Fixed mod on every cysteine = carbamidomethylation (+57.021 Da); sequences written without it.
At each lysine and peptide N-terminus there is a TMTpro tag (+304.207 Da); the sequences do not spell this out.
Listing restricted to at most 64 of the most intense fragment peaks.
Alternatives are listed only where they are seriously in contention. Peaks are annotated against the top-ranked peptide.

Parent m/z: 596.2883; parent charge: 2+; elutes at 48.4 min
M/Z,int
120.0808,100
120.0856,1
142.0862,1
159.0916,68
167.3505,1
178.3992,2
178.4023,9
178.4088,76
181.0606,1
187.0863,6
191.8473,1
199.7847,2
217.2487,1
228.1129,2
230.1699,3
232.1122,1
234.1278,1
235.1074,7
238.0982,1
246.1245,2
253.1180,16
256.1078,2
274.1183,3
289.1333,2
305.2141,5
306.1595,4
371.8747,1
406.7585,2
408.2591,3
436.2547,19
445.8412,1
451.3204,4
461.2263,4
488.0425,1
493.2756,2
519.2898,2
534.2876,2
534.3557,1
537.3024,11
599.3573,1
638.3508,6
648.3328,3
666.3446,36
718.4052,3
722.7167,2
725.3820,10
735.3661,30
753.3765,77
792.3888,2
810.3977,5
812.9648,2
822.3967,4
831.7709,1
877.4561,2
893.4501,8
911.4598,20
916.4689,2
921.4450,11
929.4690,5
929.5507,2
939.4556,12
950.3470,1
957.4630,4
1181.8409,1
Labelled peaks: y2 +FS (253.1180); b1 +M (436.2547); b2 +T (537.3024); b3 +E (666.3446); b4 +S (753.3765); b5 +W (939.4556); y2-18 (235.1074); b2-18 (519.2898); b3-18 (648.3328); b4-18 (735.3661); b5-18 (921.4450); a1 (408.2591); a3 (638.3508); a4 (725.3820); a5 (911.4598); int(SW-28) (246.1245); int(SW-18) (256.1078); int(SW) (274.1183); imm. F (120.0808); imm. W (159.0916); cleaved tag (305.2141)
Candidate peptides:
#1 MTESWFS, probability 95%
Modified residues: only the fixed ones
Calculated mass: 1190.5603 Da
Intensity explained: 71%
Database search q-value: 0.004
Organism: Homo sapiens
Precursor neutral mass: 1190.562 Da

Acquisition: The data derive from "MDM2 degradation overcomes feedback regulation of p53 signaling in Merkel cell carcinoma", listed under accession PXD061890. The sample comes from Homo sapiens. The enzyme used for digestion was trypsin. Instrument: Orbitrap Fusion Lumos (fragmentation by HCD).